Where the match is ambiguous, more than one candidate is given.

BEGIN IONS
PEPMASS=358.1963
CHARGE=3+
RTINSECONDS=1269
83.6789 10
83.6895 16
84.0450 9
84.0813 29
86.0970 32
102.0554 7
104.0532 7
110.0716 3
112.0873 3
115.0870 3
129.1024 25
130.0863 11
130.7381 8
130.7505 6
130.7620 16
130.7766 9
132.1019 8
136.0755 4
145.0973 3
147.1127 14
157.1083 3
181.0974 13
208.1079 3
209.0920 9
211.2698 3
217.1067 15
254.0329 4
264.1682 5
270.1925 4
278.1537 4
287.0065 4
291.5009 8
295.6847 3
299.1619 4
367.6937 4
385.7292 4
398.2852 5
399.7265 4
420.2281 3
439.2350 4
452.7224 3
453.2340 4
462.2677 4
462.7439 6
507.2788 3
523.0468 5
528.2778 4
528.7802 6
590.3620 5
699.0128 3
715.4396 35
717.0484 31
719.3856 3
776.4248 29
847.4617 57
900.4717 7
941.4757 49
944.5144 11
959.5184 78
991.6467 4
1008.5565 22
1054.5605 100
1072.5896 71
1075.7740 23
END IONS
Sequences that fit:
  QPAGEKRSSL (0.99)
Monoisotopic mass: 1071.5673 Da
Intensity explained: 29%
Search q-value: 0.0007
Source protein: Dynein axonemal assembly factor 9 (DNAAF9, Q5TEA3)
Protein positions: 686-695
Protein's organism: Homo sapiens
Order not fixed by the main ion series: G4-E5, R7-S9
Labelled peaks: 132.10 y1 | 462.27 y4 | 590.36 y5 | 295.68 y5++ | 776.42 y7 | 847.46 y8 | 944.51 y9 | 941.48 b9 | 208.11 b2-H2O | 209.09 b2-NH3 | 84.05 Imm-E-H2O | 84.08 Imm-K-NH3 | 86.10 Imm-L/I | 102.06 Imm-E | 112.09 Imm-R-NH3

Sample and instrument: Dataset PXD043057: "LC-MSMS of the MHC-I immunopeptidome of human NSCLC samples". Source organism: Homo sapiens. Experimental condition: material: lung tumor tissue; clinical group: non-small cell lung carcinoma; extract: MHC class I immunoprecipitation (W6/32), eluted peptides. Data were acquired on peptides that had not been treated with a protease. Analysis was carried out on orbitrap.